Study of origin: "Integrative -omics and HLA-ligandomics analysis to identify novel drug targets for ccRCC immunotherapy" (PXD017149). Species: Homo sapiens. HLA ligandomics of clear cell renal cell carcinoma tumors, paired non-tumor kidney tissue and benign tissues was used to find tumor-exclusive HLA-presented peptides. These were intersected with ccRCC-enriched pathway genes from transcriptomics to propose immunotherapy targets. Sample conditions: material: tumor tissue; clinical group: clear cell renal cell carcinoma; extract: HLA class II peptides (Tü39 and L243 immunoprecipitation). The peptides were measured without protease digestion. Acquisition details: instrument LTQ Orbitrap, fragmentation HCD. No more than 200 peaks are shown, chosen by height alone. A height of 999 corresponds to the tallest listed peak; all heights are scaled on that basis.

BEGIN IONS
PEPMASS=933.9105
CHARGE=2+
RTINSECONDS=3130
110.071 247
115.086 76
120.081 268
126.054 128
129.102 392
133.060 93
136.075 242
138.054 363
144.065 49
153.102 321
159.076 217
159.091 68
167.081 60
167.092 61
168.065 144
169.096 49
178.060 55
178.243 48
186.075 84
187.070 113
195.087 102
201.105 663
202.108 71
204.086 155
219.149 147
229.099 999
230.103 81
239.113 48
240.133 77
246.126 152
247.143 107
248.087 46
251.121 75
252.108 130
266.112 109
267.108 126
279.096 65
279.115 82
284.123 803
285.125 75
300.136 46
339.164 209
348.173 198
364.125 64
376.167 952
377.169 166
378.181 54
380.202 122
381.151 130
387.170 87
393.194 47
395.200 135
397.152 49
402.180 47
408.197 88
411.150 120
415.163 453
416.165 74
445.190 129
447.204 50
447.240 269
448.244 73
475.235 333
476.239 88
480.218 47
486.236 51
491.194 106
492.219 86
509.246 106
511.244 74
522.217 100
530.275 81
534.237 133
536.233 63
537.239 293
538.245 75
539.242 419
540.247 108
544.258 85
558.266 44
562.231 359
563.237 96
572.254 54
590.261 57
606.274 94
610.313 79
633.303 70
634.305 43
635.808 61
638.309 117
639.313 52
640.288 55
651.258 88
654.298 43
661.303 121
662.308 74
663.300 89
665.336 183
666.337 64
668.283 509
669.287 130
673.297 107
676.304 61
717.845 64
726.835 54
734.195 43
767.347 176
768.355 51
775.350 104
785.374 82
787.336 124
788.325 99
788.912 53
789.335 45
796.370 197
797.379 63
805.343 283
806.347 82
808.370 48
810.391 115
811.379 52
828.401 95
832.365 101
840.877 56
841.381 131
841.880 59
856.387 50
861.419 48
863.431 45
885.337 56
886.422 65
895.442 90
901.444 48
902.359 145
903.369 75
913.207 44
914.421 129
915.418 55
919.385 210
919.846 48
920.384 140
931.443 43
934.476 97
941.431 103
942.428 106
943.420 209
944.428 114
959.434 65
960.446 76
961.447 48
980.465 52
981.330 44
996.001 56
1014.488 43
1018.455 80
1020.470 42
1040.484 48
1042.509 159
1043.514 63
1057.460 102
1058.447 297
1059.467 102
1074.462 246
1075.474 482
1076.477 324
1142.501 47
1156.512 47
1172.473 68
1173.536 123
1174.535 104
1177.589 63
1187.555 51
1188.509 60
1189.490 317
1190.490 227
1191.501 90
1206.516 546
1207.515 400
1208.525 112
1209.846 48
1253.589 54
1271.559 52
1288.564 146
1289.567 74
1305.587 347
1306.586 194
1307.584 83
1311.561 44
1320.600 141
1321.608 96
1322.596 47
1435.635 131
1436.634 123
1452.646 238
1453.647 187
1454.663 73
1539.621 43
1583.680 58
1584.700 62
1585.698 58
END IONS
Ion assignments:
- imm H, 110.07
- imm F, 120.08
- y1, 133.06
- imm Y, 136.08
- a2, 159.08
- int AP, 169.10
- b2, 187.07
- int PM-CO, 201.11
- int PM-CO iso1, 202.11
- int FV-CO, 219.15
- int PM, 229.10
- int PM iso1, 230.10
- int HE-CO, 239.11
- int FV, 247.14
- y2, 248.09
- int MF-CO, 251.12
- int NH, 252.11
- b3-H2O, 266.11
- int HE, 267.11
- int YD, 279.10
- int MF, 279.12
- b3, 284.12
- b3 iso1, 285.13
- int APM, 300.14
- int PMF, 376.17
- int PMF iso1, 377.17
- int MFV, 378.18
- int NHE, 381.15
- a4, 387.17
- int HEK, 395.20
- b4-H2O, 397.15
- int MGVN, 402.18
- int GVNH, 408.20
- y3, 411.15
- b4, 415.16
- b4 iso1, 416.17
- int APMF, 447.20
- int PMFV, 475.24
- int PMFV iso1, 476.24
- int VNHE, 480.22
- int NHEK, 509.25
- y4-NH3, 522.22
- a5, 534.24
- int EKYD, 536.23
- y4, 539.24
- y4 iso1, 540.25
- int HEKY, 558.27
- b5, 562.23
- b5 iso1, 563.24
- int PMFVM, 606.27
- a6, 633.30
- a6 iso1, 634.31
- y5-NH3, 651.26
- b6, 661.30
- b6 iso1, 662.31
- int PMFVMG, 663.30
- y5, 668.28
- y5 iso1, 669.29
- y12²⁺, 726.84
- y6-H2O, 787.34
- y6, 805.34
- y6 iso1, 806.35
- y14-NH3²⁺, 832.37
- y14²⁺, 840.88
- y7-NH3, 902.36
- y7-NH3 iso1, 903.37
- y7, 919.39
- y7 iso1, 920.38
- y8, 1018.46
- y9-H2O, 1057.46
- y9-NH3, 1058.45
- y9, 1075.47
- y9 iso1, 1076.48
- y10-H2O, 1188.51
- y10-NH3, 1189.49
- y10-NH3 iso1, 1190.49
- y10-NH3 iso2, 1191.50
- y10, 1206.52
- y10 iso1, 1207.52
- y10 iso2, 1208.53
- y11-NH3, 1288.56
- y11-NH3 iso1, 1289.57
- y11, 1305.59
- y11 iso1, 1306.59
- y11 iso2, 1307.58
- y12-NH3, 1435.64
- y12-NH3 iso1, 1436.63
- y12, 1452.65
- y12 iso1, 1453.65
- y12 iso2, 1454.66
- y13, 1583.68
Matches:
1. DAPMFVMGVNHEKYDN [0.99]
Chemical formula: C81H119N21O26S2
Monoisotopic mass: 1865.8077 Da
Mass error: -0.6 ppm
Bond coverage: 14 of 15
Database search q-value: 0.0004
Protein's organism: Homo sapiens